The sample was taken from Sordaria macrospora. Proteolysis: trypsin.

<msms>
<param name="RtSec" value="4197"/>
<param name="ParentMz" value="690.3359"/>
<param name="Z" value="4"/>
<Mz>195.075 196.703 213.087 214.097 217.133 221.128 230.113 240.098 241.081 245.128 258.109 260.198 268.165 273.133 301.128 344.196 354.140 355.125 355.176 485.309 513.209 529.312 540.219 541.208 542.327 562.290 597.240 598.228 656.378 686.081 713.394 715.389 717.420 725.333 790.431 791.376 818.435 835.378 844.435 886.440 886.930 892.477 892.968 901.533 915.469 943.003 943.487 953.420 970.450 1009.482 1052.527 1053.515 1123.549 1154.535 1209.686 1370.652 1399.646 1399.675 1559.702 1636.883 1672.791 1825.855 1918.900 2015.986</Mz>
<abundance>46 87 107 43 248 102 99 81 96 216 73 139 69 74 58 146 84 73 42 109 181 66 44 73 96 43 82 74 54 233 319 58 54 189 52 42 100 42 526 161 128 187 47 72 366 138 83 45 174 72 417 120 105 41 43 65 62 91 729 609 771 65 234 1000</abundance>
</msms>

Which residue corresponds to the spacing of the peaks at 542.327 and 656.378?
The spacing of 114.051 matches asparagine (N), whose residue mass is 114.043.

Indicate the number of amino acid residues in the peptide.
Its length is 25 residues.

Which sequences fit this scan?
QENWGKPFVLC(cam)EFAHAMGNGPGALK
Certainty: 0.99

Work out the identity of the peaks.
[(217.133, "internal PF-CO"), (230.113, "a2"), (240.098, "b2-H2O"), (241.081, "b2-NH3"), (245.128, "internal PF"), (258.109, "b2"), (260.198, "y2"), (273.133, "internal NW-CO"), (301.128, "internal NW"), (344.196, "internal PFV"), (354.140, "b3-H2O"), (355.125, "b3-NH3"), (485.309, "y5"), (540.219, "b4-H2O"), (541.208, "b4-NH3"), (542.327, "y6"), (562.290, "y12^2+"), (597.240, "b5-H2O"), (598.228, "b5-NH3"), (656.378, "y7"), (686.081, "precursor-NH3^4+"), (713.394, "y8"), (725.333, "b6-H2O"), (844.435, "y9"), (886.440, "y17^2+"), (915.469, "y10"), (970.450, "b8-NH3"), (1052.527, "y11"), (1123.549, "y12"), (1399.675, "y14"), (1559.702, "y15"), (1672.791, "y16"), (1825.855, "b15-H2O"), (1918.900, "y18"), (2015.986, "y19")]

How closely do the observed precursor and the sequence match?
-0.4 ppm, based on a calculated m/z of 690.3362.

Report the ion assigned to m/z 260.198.
For m/z 260.198, the assignment is y2: the last 2 residues (LK), charge 1+.

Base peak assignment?
The ion y19 accounts for m/z 2015.986: the last 19 residues (PFVLCEFAHAMGNGPGALK), charge 1+.

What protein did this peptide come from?
beta-galactosidase (SMACR_06980, A0A8S8ZLJ7), residues 502 to 526.